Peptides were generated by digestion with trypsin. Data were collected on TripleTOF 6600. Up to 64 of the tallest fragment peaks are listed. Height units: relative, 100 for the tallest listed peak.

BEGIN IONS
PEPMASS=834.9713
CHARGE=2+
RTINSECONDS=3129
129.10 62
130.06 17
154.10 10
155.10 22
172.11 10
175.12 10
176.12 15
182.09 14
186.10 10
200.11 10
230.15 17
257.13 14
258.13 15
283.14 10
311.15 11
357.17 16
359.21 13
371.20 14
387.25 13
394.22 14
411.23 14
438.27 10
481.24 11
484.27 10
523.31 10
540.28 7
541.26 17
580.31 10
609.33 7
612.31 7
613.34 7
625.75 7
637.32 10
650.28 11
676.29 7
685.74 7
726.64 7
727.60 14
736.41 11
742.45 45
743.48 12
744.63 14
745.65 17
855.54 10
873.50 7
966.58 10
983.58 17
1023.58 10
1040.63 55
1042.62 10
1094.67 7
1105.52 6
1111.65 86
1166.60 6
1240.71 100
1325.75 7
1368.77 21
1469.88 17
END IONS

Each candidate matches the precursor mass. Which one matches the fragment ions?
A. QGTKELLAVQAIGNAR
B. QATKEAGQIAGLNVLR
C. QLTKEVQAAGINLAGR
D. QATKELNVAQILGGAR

Choice B (QATKEAGQIAGLNVLR). For the b and y ions, the match counts are 1 for A, 8 for B, 1 for C and 4 for D.

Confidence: secure, 99%
Ion assignments:
ion	m/z
y1	175.12
y7	742.45
y8	855.54
y9	983.58
y10	1040.63
y11	1111.65
y12	1240.71
b2	200.11
y9-17	966.58
y10-17	1023.58
b2-18	182.09
b3-18	283.14
b4-18	411.23
b5-18	540.28
b5-17	541.26
a2	172.11
internal-TK	230.15